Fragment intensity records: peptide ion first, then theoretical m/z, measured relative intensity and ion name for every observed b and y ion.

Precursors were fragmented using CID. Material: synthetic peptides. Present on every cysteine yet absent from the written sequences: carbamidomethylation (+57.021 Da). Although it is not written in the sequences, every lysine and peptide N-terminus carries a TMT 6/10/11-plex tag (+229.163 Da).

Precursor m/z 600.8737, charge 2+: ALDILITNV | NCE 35
232.129	10	y2
333.177	35	y3
446.261	10	y4
529.318	6	b3
559.345	5	y5
642.402	10	b4
672.429	1	y6
755.486	46	b5
868.570	100	b6
969.618	30	b7
1083.661	1	b8

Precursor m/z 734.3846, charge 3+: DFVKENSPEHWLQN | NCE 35
261.119	2	y2
345.197	9	b1
374.203	2	y3
474.800	2	b4++
539.321	19	b5++
560.283	5	y4
591.334	3	b3
596.342	9	b6++
627.281	2	y10++
639.858	21	b7++
688.385	5	b8++
697.342	14	y5
752.906	50	b9++
805.910	2	y11++
821.435	100	b10++
826.384	3	y6
855.444	3	y12++
914.475	24	b11++
923.437	3	y7
928.978	7	y13++
971.017	26	b12++
1035.047	2	b13++
1124.512	2	y9

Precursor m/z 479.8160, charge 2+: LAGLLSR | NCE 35
175.119	35	y1
244.663	15	y4++
262.151	6	y2
273.174	2	y5++
308.692	1	y6++
343.254	54	b1
375.235	8	y3
414.291	28	b2
488.319	6	y4
545.341	38	y5
584.397	78	b4
616.378	100	y6
697.481	74	b5
784.513	53	b6

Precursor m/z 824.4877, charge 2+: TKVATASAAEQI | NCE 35
260.160	2	y2
460.240	1	y4
515.837	10	b6++
531.277	2	y5
559.353	16	b7++
594.871	26	b8++
630.390	43	b9++
659.382	1	y11++
688.476	5	b2
689.346	2	y7
694.911	100	b10++
758.940	94	b11++
787.544	9	b3
790.394	2	y8
858.581	5	b4
959.629	5	b5
960.500	1	y10
1030.666	10	b6
1117.698	8	b7
1188.735	8	b8
1259.772	12	b9
1388.815	13	b10

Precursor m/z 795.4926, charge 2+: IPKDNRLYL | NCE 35
343.254	19	b1
456.800	3	b4++
564.350	2	y4
591.872	12	b6++
624.369	40	y8++
648.414	7	b7++
678.393	100	y5
729.945	25	b8++
912.592	85	b4
1026.635	1	b5
1247.731	55	y8

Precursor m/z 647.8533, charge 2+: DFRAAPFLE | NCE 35
261.145	7	y2
345.197	34	b1
360.206	4	b4++
395.724	15	b5++
444.250	12	b6++
492.266	3	b2
505.266	20	y4
517.785	62	b7++
574.327	100	b8++
576.303	4	y5
719.404	4	b4
790.441	19	b5
803.441	4	y7
950.509	49	y8
1034.562	14	b7
1147.646	2	b8

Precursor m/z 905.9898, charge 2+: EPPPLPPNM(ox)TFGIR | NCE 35
359.213	62	b1
456.266	8	b2
524.766	21	y9++
629.834	4	y11++
678.361	29	y12++
726.887	100	y13++
763.455	25	b5
1048.524	50	y9
1258.661	17	y11
1355.714	8	y12
1452.767	71	y13

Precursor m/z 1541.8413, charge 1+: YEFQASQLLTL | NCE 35
522.276	6	b2
669.345	6	b3
797.403	19	b4
868.440	24	b5
955.472	15	b6
1083.531	46	b7
1196.615	84	b8
1309.699	100	b9
1410.747	49	b10

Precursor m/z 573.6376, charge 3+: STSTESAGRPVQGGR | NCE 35
175.119	3	y1
289.162	5	y3
307.174	6	y6++
317.202	4	b1
385.225	5	y7++
413.736	2	y8++
417.220	6	y4
418.250	6	b2
449.254	4	y9++
492.770	100	y10++
505.282	7	b3
516.289	6	y5
553.786	39	b9++
557.292	9	y11++
602.312	2	b10++
606.330	10	b4
607.815	6	y12++
613.342	63	y6
651.331	10	y13++
701.855	18	y14++
715.875	19	b12++
735.372	42	b5
744.386	7	b13++
772.897	43	b14++
822.404	8	b6
893.441	3	b7
950.463	5	b8

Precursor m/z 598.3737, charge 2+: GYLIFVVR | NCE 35
175.119	13	y1
274.187	4	y2
287.192	9	b1
373.256	5	y3
450.255	20	b2
520.324	14	y4
563.339	38	b3
633.408	17	y5
676.423	86	b4
746.492	25	y6
823.492	100	b5
909.556	14	y7
922.560	91	b6
1021.628	47	b7

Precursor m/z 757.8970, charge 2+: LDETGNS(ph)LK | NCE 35
343.254	1	b1
376.276	4	y1
458.281	70	b2
489.360	5	y2
587.324	100	b3
827.423	1	y5
859.436	1	b6
928.470	5	y6
1057.513	1	y7

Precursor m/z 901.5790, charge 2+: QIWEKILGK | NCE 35
330.236	11	y4++
358.229	46	b1
376.276	100	y1
433.297	39	y2
471.313	30	b2
508.865	46	y5++
546.381	47	y3
572.350	12	b5++
573.387	8	y6++
628.892	59	b6++
657.392	59	b3
659.465	41	y4
666.426	45	y7++
685.434	49	b7++
713.945	66	b8++
722.968	25	y8++
786.435	78	b4
1016.723	52	y5
1143.693	34	b5
1145.766	21	y6
1256.777	77	b6
1331.845	94	y7
1369.861	56	b7
1426.882	36	b8
1444.929	63	y8

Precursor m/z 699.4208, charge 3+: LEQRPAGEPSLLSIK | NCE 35
245.184	1	y2++
288.700	1	y3++
343.254	21	b1
345.242	3	y4++
376.276	57	y1
378.732	14	b4++
427.258	2	b5++
445.300	3	y6++
462.777	5	b6++
472.297	34	b2
489.360	26	y2
491.288	16	b7++
493.826	4	y7++
555.809	100	b8++
558.347	8	y8++
576.392	69	y3
586.858	13	y9++
600.355	25	b3
604.335	12	b9++
622.377	7	y10++
647.851	31	b10++
670.903	16	y11++
689.476	41	y4
704.393	18	b11++
748.954	9	y12++
756.457	9	b4
760.935	32	b12++
802.560	14	y5
804.451	58	b13++
812.983	62	y13++
853.509	5	b5
860.993	11	b14++
877.504	28	y14++
889.592	9	y6
924.546	7	b6
981.568	3	b7
986.645	57	y7
1110.610	10	b8
1115.687	2	y8
1172.709	2	y9
1243.746	2	y10
1340.799	7	y11
1407.779	1	b11
1520.863	1	b12